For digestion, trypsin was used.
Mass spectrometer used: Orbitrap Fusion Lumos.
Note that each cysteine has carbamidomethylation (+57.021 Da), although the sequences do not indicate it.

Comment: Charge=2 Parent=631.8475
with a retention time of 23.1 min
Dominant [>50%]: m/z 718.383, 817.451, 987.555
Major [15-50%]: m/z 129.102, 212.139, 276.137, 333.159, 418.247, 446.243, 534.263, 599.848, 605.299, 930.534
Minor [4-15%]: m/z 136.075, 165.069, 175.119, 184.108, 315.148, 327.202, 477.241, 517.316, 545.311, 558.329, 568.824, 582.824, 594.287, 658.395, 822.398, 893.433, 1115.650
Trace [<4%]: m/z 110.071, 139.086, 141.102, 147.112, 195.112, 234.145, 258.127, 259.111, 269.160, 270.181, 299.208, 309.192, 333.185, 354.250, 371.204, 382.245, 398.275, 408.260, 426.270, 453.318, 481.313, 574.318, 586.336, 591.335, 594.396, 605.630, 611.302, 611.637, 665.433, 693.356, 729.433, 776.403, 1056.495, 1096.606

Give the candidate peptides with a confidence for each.
M[Oxidation]KGIVLAGGSGTR (confidence 0.99)

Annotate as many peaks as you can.
175.12: y(1), 212.14: b(2)-CH4SO, 258.13: b(2)-H2O, 259.11: b(2)-NH3, 269.16: b(3)-CH4SO, 270.18: internal-GIV, 276.14: b(2), 299.21: internal-KGI, 315.15: b(3)-H2O, 333.16: b(3), 333.19: y(3), 382.25: b(4)-CH4SO, 398.28: internal-KGIV, 418.25: a(4), 446.24: b(4), 477.24: y(5), 481.31: b(5)-CH4SO, 517.32: a(5), 534.26: y(6), 545.31: b(5), 558.33: y(12) 2+, 594.40: b(6)-CH4SO, 599.85: prec-CH4SO 2+, 605.30: y(7), 658.40: b(6), 665.43: b(7)-CH4SO, 718.38: y(8), 729.43: b(7), 817.45: y(9), 930.53: y(10), 987.56: y(11), 1115.65: y(12)